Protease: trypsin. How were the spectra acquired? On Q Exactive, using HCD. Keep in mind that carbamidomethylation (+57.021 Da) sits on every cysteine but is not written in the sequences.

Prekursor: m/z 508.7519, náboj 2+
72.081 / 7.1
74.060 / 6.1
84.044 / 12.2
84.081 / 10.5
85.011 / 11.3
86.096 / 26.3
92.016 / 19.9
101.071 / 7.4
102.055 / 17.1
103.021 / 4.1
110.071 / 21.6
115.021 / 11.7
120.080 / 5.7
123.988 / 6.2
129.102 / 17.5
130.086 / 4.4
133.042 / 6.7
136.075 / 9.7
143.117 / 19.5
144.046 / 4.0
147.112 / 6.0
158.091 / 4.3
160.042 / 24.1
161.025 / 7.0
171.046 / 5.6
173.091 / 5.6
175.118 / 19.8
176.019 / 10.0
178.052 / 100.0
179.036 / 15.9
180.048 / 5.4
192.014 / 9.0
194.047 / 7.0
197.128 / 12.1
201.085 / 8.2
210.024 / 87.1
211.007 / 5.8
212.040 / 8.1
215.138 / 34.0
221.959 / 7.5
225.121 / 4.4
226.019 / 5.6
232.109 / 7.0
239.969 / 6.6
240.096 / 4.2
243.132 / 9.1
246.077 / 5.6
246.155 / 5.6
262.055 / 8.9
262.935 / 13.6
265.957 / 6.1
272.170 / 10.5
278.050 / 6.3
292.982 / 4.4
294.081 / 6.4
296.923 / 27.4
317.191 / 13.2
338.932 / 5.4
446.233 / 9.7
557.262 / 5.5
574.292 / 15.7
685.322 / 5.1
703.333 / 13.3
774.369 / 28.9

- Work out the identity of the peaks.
  175.118 = y(1) +R | 246.155 = y(2) +A | 317.191 = y(3) +A | 446.233 = y(4) +E | 574.292 = y(5) +Q | 703.333 = y(6) +E | 774.369 = y(7) +A | 243.132 = b(2) +EL | 158.091 = y(1)-NH3 | 557.262 = y(5)-NH3 | 685.322 = y(6)-H2O | 225.121 = b(2)-H2O | 102.055 = a(1) | 215.138 = a(2) | 84.044 = imm E-H2O | 86.096 = imm L/I | 101.071 = imm Q

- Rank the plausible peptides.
  ELAEQEAAR
ID confidence: 0.99

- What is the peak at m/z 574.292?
  m/z 574.292 is identified as y(5), representing the last 5 residues (QEAAR), charge 1+.

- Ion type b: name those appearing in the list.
  b2.

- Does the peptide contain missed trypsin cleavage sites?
  Zero.